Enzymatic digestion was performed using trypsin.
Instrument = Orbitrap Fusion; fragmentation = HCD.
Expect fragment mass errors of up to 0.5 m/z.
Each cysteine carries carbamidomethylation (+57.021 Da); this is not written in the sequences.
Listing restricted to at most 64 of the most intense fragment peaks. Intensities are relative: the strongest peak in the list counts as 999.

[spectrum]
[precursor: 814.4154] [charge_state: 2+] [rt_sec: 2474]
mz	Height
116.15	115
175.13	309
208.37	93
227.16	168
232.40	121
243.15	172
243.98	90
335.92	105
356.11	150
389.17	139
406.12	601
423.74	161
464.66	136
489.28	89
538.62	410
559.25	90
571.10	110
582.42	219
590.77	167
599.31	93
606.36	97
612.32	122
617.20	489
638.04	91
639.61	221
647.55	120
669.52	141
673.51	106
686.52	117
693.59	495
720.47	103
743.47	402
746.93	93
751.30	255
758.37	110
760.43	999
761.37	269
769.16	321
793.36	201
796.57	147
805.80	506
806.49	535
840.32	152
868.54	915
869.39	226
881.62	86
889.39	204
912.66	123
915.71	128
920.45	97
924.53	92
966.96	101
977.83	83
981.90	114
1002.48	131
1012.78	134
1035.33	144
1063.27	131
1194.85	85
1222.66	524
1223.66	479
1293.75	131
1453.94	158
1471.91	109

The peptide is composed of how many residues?
Its length is 14 residues.

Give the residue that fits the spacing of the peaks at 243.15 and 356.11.
The gap equals 112.96 and corresponds to leucine or isoleucine (L/I), which has a residue mass of 113.08.

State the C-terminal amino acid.
That is arginine (R).

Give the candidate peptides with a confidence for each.
IELNRLEPAGEACR
Confidence in the match: 99%

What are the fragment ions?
{"y1": 175.13, "b2": 243.15, "b3": 356.11, "y3-NH3": 389.17, "y3": 406.12, "b12++": 647.55, "y12++": 693.59, "y7": 760.43, "y7 M+1": 761.37, "precursor-H2O++": 805.80, "b7": 868.54, "b7 M+1": 869.39, "y8": 889.39, "y9": 1002.48, "b11": 1222.66, "b11 M+1": 1223.66, "b12": 1293.75}

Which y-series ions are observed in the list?
y1, y3, y7, y8, y9 and y12.

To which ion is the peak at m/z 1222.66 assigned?
m/z 1222.66 corresponds to b11, i.e. the first 11 residues (IELNRLEPAGE), charge 1+.

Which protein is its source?
Tat pathway signal protein (KEC54_09290, A0AAX3WJJ4), residues 50 to 63 (not unique: other genes encoding it, 2).

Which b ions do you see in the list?
b2, b3, b7, b11 and b12.